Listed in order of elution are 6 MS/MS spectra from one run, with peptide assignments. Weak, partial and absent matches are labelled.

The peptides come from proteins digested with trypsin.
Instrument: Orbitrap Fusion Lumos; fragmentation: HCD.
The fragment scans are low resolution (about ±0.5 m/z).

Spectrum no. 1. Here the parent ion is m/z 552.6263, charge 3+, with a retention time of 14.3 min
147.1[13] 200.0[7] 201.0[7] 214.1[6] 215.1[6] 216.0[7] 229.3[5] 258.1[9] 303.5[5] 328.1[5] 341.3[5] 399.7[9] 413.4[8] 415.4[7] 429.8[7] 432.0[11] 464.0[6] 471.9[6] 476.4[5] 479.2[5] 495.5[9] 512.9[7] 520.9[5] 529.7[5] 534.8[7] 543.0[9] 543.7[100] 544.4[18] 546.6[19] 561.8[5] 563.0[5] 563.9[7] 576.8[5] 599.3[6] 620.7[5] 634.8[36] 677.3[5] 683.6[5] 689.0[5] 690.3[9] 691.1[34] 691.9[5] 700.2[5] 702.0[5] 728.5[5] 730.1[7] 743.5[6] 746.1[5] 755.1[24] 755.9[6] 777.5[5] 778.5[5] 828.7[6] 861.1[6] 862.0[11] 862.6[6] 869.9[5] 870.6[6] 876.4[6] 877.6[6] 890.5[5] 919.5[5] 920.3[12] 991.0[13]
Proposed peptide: RRQSC[Nethylmaleimide]EAAVAAIQK (confidence 65%); or anything else (confidence 35%)
Precursor neutral mass: 1654.857 Da
Annotated peaks: 147.1 y1; 563.9 b9++; 634.8 b11++; 691.1 b12++; 258.1 y2-NH3; 413.4 a3; 546.6 parent-H2O+++

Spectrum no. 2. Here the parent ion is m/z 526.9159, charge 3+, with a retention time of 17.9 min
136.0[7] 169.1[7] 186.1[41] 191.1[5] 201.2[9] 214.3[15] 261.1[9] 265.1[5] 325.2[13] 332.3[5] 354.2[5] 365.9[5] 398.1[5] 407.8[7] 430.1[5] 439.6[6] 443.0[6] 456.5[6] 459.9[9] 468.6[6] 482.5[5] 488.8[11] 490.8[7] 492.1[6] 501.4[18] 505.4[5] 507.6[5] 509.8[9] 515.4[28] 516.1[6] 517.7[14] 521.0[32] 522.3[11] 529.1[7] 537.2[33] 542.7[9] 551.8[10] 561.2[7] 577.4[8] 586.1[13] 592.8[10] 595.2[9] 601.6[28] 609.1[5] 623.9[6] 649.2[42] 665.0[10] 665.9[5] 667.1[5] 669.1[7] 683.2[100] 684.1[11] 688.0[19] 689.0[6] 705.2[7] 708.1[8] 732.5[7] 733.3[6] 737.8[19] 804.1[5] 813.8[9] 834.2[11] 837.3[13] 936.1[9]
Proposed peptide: NVYEHVEFYHNK (confidence 99%)
Intensity explained: 37%; Precursor neutral mass: 1577.726 Da; Stretches of unproven order: N1-V2, Y3-E4, H5-V6, E7-F8, N11-K12
Annotated peaks: 261.1 y2; 398.1 y3; 561.2 y4; 837.3 y6; 537.2 y8++; 683.2 y10++; 214.3 b2; 509.8 b8++; 459.9 y7-H2O++; 592.8 y9-H2O++; 186.1 a2; 521.0 parent-H2O+++; 136.0 immonium Y

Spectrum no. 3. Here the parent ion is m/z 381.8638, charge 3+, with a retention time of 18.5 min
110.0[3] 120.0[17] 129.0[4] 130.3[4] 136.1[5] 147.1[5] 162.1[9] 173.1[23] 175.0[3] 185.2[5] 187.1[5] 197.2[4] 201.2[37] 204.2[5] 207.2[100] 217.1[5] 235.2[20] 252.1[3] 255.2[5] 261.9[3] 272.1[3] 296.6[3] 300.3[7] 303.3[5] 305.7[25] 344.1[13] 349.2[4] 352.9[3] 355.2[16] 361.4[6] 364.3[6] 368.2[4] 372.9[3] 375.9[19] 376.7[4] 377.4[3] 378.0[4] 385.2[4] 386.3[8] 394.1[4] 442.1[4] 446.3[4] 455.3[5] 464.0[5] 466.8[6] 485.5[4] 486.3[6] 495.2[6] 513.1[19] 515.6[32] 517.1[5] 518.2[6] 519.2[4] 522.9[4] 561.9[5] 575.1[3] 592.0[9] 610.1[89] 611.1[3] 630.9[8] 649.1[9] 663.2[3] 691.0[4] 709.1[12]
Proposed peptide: SFSLVPHNDK (confidence 90%)
Intensity explained: 45%; Precursor neutral mass: 1142.570 Da; Stretches of unproven order: S1-L4, H7-N8, D9-K10
Annotated peaks: 261.9 y2; 513.1 y4; 610.1 y5; 305.7 y5++; 709.1 y6; 355.2 y6++; 630.9 b6; 207.2 a2; 110.0 immonium H; 120.0 immonium F; 611.1 y5 iso1

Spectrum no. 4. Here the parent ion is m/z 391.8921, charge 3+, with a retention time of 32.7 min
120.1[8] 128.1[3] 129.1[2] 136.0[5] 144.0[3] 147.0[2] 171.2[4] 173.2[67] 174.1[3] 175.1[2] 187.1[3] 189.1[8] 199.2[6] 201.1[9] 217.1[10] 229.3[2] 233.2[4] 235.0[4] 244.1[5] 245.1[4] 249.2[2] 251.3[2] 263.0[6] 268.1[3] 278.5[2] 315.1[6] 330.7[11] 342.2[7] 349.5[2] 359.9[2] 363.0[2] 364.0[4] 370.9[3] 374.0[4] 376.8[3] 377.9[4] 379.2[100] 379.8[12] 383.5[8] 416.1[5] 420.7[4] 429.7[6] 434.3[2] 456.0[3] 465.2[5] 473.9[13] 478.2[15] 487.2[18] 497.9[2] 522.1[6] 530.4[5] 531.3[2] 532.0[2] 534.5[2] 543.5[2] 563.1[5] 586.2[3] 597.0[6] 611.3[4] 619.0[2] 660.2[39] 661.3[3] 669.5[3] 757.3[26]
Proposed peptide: SIDTPPFIRK (confidence 98%)
Intensity explained: 61%; Precursor neutral mass: 1172.654 Da; Stretches of unproven order: S1-I2, D3-T4, I8-R9
Annotated peaks: 147.0 y1; 416.1 y3; 563.1 y4; 660.2 y5; 330.7 y5++; 757.3 y6; 379.2 y6++; 487.2 y8++; 201.1 b2; 611.3 b6; 379.8 b7++; 478.2 y8-H2O++; 173.2 a2; 661.3 y5 iso1

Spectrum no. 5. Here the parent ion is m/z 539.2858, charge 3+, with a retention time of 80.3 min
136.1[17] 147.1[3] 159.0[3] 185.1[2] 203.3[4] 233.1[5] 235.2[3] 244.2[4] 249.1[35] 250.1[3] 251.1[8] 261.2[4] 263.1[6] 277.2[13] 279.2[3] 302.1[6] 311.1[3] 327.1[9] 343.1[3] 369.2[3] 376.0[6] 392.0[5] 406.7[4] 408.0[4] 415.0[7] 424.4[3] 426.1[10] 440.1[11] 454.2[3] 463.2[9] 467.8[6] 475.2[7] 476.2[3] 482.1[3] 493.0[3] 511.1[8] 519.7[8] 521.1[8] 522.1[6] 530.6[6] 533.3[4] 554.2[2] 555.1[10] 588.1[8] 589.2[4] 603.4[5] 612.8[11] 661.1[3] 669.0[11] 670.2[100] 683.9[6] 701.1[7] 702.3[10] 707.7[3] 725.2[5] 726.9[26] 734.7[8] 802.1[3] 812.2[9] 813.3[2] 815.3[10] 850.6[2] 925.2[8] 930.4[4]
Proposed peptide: YLDDAILSHLNSVR (confidence 99%)
Intensity explained: 51%; Precursor neutral mass: 1614.836 Da; Stretches of unproven order: N11-R14
Annotated peaks: 475.2 y4; 588.1 y5; 725.2 y6; 812.2 y7; 406.7 y7++; 925.2 y8; 463.2 y8++; 519.7 y9++; 555.1 y10++; 612.8 y11++; 670.2 y12++; 726.9 y13++; 277.2 b2; 392.0 b3; 343.1 y3-H2O; 249.1 a2; 589.2 y5 iso1; 813.3 y7 iso1

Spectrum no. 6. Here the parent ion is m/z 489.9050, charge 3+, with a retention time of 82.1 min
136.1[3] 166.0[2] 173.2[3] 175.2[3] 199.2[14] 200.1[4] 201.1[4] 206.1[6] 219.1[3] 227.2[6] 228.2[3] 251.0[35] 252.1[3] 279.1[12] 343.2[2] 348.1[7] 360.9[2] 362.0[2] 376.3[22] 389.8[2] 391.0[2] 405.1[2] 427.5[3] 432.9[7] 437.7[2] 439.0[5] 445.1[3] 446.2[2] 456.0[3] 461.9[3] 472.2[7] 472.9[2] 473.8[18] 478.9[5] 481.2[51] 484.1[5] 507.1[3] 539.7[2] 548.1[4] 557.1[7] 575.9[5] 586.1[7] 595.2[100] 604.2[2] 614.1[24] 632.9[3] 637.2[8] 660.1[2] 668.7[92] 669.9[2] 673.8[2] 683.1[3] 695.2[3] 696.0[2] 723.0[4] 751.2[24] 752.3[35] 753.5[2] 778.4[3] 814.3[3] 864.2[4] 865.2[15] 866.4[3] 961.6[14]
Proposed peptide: unknown
Precursor neutral mass: 1466.693 Da